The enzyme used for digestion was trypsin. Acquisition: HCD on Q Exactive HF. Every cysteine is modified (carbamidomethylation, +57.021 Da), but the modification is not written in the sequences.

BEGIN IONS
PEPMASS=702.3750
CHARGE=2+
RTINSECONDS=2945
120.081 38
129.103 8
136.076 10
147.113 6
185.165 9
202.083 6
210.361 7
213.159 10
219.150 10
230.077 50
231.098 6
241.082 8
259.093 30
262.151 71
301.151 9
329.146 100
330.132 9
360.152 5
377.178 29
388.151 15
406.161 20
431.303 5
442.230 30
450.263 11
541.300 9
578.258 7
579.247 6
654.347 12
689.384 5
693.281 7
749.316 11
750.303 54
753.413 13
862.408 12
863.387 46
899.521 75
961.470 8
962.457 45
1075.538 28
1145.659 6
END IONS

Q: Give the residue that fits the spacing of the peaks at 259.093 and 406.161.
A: Taking the difference yields 147.068, in agreement with phenylalanine (F), residue mass 147.068.

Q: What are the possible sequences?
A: EEFVPLEEGKVK (prob. 99%)

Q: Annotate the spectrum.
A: 120.081 -> imm F, 129.103 -> y1-H2O, 147.113 -> y1, 231.098 -> a2, 241.082 -> b2-H2O, 259.093 -> b2, 388.151 -> b3-H2O, 406.161 -> b3, 431.303 -> y4, 450.263 -> y8++, 654.347 -> internal-PLEEGK, 689.384 -> y6, 899.521 -> y8, 1145.659 -> y10